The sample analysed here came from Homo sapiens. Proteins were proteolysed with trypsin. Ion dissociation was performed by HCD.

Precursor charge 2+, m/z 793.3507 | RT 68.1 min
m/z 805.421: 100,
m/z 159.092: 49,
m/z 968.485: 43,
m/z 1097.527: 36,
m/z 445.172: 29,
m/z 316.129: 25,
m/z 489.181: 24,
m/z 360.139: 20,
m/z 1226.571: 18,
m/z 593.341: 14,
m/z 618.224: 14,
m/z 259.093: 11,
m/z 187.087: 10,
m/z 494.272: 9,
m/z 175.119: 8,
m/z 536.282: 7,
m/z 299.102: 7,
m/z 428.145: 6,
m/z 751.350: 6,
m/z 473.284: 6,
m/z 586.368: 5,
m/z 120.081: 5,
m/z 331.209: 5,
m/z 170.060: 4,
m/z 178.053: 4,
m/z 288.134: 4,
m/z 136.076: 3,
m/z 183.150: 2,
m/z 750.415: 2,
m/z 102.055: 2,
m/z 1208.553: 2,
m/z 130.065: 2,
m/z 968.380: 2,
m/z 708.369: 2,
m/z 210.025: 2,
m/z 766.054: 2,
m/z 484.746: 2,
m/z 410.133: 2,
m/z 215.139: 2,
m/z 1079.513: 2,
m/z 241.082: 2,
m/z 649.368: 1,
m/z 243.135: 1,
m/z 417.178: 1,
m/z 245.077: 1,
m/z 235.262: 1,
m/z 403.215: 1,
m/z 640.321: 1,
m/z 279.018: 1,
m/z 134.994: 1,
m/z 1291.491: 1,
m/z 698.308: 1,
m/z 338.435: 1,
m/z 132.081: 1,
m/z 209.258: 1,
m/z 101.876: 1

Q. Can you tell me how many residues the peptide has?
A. The peptide has 12 residues.

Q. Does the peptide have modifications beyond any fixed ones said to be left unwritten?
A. Yes, list acetylation on the N-terminus.

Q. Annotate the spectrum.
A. 175.12 y1, 331.21 y3, 494.27 y4, 593.34 y5, 708.37 y6, 805.42 y7, 403.22 y7++, 968.49 y8, 484.75 y8++, 1097.53 y9, 1226.57 y10, 360.14 b2, 489.18 b3, 618.22 b4, 1079.51 y9-H2O, 1208.55 y10-H2O, 241.08 EE-H2O internal, 259.09 EE internal, 288.13 WE-CO internal, 316.13 WE internal, 445.17 WEE internal, 102.06 imm(E), 136.08 imm(Y), 159.09 imm(W)

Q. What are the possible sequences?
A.
  [+42.0106]-MWEEYPDVYGVR [0.99]

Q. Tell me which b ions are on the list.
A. b2, b3 and b4.

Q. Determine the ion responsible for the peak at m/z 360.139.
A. The peak at m/z 360.139 is b2: the first 2 residues (MW), charge 1+.

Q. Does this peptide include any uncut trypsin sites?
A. There are none.